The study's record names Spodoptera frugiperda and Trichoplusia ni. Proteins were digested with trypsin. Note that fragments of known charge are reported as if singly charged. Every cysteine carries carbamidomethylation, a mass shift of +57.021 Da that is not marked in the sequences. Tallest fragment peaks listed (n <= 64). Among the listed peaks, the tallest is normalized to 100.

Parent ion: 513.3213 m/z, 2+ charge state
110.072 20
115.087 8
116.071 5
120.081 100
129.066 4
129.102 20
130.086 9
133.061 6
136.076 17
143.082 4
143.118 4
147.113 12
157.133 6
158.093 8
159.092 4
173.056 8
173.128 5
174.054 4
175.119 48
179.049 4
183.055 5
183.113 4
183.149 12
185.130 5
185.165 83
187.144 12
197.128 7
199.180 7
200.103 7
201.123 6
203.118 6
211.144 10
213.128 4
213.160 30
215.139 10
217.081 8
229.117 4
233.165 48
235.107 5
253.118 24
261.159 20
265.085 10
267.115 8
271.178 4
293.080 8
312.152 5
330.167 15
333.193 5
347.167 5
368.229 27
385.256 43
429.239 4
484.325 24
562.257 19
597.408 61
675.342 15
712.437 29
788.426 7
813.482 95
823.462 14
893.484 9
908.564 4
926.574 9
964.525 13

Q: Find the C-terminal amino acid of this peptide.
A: R (arginine).

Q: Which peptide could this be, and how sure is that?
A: VLTDLVPIR (confidence 0.99)

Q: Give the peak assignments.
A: 175.119 -> y1, 385.256 -> y3, 484.325 -> y4, 597.408 -> y5, 712.437 -> y6, 813.482 -> y7, 926.574 -> y8, 213.160 -> b2, 429.239 -> b4, 158.093 -> y1-NH3, 271.178 -> y2-NH3, 368.229 -> y3-NH3, 908.564 -> y8-H2O, 185.165 -> a2, 183.149 -> PI-CO internal, 187.144 -> LT-CO internal, 197.128 -> VP internal, 201.123 -> DL-CO internal, 211.144 -> PI internal, 215.139 -> LT internal, 217.081 -> TD internal, 229.117 -> DL internal, 330.167 -> LTD internal

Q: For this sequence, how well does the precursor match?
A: Theoretical m/z 513.3213; mass error 0.0 ppm.